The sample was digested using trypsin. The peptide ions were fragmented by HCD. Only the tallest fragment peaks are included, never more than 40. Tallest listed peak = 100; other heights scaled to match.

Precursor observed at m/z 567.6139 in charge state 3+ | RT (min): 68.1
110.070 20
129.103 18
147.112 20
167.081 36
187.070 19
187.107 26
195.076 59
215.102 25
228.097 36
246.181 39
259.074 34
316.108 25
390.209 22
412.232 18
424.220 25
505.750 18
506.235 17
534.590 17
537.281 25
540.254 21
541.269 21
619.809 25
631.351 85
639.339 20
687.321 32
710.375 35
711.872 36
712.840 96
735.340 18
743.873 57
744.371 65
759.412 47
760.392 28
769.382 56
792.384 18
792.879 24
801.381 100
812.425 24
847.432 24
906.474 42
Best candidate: VDLM[Oxidation]REESALEHQK
Conf.: 0.99
Alternatives: nothing close
Molecular formula: C70H117N21O26S
Calculated monoisotopic mass: 1699.8199 Da
Precursor error: -0.0 ppm
Intensity explained: 42%
Precursor neutral mass: 1699.820 Da
Residues the ladder does not order: M4-E7, S8-L10, H12-Q13
Peak annotations: 110.070 = Imm-H, 129.103 = y1-H2O, 147.112 = y1, 187.107 = a2, 215.102 = b2, 412.232 = y3, 534.590 = y13+++, 541.269 = y4, 687.321 = y11++, 711.872 = y12-CH4SO++, 743.873 = y12++, 744.371 = y12++ 13C, 769.382 = y13-CH4SO++, 792.384 = y13-H2O++, 792.879 = y13-NH3++, 801.381 = y13++, 812.425 = y7